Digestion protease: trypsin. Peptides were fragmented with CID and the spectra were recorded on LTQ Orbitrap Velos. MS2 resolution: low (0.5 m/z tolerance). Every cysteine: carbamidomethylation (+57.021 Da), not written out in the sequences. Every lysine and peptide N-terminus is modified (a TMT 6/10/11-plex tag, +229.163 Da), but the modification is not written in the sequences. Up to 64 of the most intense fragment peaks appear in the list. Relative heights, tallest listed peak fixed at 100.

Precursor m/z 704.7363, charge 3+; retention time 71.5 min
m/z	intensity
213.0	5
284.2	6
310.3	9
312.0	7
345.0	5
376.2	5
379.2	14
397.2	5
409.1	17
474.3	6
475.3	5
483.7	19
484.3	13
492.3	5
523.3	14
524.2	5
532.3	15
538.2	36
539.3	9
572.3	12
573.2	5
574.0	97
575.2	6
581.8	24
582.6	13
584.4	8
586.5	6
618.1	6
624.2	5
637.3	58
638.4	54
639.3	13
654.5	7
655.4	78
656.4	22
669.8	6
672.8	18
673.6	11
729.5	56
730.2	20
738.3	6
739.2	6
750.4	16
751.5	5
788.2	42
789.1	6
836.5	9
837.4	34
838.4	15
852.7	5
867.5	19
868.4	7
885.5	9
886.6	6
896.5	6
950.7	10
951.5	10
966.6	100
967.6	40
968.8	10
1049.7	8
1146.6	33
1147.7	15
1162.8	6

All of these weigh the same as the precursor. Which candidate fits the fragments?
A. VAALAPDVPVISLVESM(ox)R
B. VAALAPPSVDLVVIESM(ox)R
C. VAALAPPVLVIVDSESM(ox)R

Pick A, VAALAPDVPVISLVESM(ox)R.

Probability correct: 0.99
Fragment ions: {"y3": 409.1, "b9-H2O++": 523.3, "b9++": 532.3, "y4": 538.2, "y4 iso1": 539.3, "y10++": 574.0, "b10++": 581.8, "b4": 584.4, "y5": 637.3, "b5": 655.4, "b5 iso1": 656.4, "y13++": 729.5, "y6": 750.4, "y6 iso1": 751.5, "b14++": 788.2, "y7": 837.4, "y7 iso1": 838.4, "b15++": 852.7, "b7": 867.5, "b7 iso1": 868.4, "y8": 950.7, "b8": 966.6, "b8 iso1": 967.6, "y10": 1146.6, "y10 iso1": 1147.7, "b10": 1162.8}